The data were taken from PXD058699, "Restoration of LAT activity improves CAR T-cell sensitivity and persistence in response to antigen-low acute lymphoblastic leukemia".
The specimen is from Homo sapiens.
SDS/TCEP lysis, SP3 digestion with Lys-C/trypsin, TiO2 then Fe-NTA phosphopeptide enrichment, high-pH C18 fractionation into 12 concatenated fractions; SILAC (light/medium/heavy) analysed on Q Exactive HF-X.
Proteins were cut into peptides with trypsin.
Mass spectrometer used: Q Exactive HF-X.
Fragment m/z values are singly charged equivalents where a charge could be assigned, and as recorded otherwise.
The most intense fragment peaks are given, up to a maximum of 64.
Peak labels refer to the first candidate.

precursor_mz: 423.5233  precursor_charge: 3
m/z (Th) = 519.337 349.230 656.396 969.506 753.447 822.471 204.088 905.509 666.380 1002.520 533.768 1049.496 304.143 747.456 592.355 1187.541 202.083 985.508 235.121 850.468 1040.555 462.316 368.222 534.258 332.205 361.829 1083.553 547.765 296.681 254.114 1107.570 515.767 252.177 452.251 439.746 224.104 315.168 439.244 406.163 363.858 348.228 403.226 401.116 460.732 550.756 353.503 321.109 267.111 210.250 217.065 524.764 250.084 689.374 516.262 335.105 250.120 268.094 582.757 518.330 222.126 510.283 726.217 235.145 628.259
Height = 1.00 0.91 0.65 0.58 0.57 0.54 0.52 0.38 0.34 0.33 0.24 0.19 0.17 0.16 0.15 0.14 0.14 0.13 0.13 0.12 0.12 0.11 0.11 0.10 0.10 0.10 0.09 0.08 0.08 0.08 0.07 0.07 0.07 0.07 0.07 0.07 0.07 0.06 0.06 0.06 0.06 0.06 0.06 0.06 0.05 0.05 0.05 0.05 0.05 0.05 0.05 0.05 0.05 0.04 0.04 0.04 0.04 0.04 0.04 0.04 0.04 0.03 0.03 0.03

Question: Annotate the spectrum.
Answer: 252.177 y2 +AR[Label:13C(6)], 349.230 y3 +P, 462.316 y4 +L, 519.337 y5 +G, 656.396 y6 +H, 753.447 y7 +P, 460.732 y8^2 +S[Phospho], 202.083 b2 +SN, 332.205 y3-17, 822.471 y8-98, 969.506 y9-98, 1083.553 y10-98, 582.757 y10-17^2, 235.121 internal PH

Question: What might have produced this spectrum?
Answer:
1. SNM[Oxidation]S[Phospho]PHGLPAR[Label:13C(6)] (prob. 99%)

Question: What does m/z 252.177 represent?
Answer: mz=252.177; ion=y2; description=the last 2 residues (AR), charge 1+

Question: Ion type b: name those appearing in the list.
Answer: b2.

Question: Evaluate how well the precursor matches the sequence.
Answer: The theoretical value, m/z 423.5231, yields a relative error of +0.4 ppm.